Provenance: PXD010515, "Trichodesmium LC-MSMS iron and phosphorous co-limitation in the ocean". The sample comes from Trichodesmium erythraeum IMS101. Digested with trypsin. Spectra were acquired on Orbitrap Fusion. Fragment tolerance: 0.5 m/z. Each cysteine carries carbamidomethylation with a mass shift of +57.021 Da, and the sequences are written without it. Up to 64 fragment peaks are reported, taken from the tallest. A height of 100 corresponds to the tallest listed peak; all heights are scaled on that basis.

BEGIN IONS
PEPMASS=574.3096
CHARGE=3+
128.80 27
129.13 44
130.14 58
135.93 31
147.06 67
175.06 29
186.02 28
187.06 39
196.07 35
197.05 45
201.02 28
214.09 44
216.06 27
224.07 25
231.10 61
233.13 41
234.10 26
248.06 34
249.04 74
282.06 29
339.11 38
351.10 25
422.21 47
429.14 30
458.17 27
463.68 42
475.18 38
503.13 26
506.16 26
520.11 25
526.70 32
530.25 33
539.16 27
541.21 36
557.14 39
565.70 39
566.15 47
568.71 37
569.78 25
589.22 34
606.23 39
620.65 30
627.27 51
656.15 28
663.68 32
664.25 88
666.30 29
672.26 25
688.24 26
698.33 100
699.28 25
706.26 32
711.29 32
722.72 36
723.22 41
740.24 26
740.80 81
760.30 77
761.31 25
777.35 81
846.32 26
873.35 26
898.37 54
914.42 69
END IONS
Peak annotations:
147.06	y1
351.10	y3
422.21	y4
664.25	y6
777.35	y7
914.42	y8
526.70	y9(2+)
627.27	y11(2+)
475.18	y13(3+)
740.80	y14(2+)
224.07	b2-H2O
282.06	b3-NH3
214.09	a2
Top candidate: QLGGINSHHIIEAGFK
Reliability: 0.99
Mods: none
Molecular formula: C77H121N23O22
Share of listed intensity explained: 27%
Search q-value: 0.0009
Protein match: Imidazoleglycerol-phosphate dehydratase (hisB, Q93DQ9)
Position in protein: 171-186
Taxon: Trichodesmium erythraeum
Stretches of unproven order: Q1-L2, G4-I5, N6-S7, I11-E12, G14-F15